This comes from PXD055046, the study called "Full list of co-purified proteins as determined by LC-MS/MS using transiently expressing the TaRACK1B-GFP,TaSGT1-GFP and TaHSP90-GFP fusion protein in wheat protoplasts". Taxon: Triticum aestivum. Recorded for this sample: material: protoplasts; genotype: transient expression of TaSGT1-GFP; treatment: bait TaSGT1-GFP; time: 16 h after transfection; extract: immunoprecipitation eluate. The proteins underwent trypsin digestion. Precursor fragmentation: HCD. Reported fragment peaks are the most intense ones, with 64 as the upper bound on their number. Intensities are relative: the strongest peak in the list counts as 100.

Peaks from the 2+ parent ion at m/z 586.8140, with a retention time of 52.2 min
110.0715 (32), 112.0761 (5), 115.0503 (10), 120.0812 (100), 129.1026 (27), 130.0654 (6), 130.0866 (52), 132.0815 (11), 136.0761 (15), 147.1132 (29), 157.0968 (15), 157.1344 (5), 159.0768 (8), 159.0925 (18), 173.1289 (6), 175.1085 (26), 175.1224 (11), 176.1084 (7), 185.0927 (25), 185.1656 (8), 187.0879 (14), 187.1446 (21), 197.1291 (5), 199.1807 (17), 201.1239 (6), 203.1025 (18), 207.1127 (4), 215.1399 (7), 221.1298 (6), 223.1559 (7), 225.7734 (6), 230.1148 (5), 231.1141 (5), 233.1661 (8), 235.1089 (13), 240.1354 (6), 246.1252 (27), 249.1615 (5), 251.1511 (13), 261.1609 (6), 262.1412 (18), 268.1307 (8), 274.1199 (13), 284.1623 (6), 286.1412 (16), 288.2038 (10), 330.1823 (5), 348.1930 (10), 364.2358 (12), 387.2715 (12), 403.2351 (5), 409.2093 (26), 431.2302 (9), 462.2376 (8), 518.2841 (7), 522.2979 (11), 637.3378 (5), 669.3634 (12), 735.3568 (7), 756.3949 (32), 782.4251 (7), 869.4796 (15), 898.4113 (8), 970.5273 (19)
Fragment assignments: 120.0812 (F immonium), 129.1026 (y1-H2O+), 130.0866 (y1-NH3+), 147.1132 (y1+), 173.1289 (internal LS-CO), 175.1085 (a2+), 185.0927 (b2-H2O+), 187.1446 (internal TL-CO), 197.1291 (internal TL-H2O), 201.1239 (internal LS), 203.1025 (b2+), 207.1127 (internal SF-CO), 215.1399 (internal TL), 233.1661 (internal FI-CO), 235.1089 (internal SF), 261.1609 (internal FI), 262.1412 (y2+), 286.1412 (b3-H2O+), 330.1823 (internal LSF-H2O), 348.1930 (internal LSF), 409.2093 (y3+), 522.2979 (y4+), 669.3634 (y5+), 756.3949 (y6+), 869.4796 (y7+), 970.5273 (y8+)
Rank 1: TTTLSFIFDK
Probability: 0.99
Alternatives: none found
Modified residues: none | Elemental formula: C55H85N11O17 | Calculated monoisotopic mass: 1171.6125 Da | Intensity explained: 58% | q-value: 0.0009 | Measured neutral mass: 1171.613 Da | Termini: one end was not made by the enzyme | Order not fixed by the main ion series: none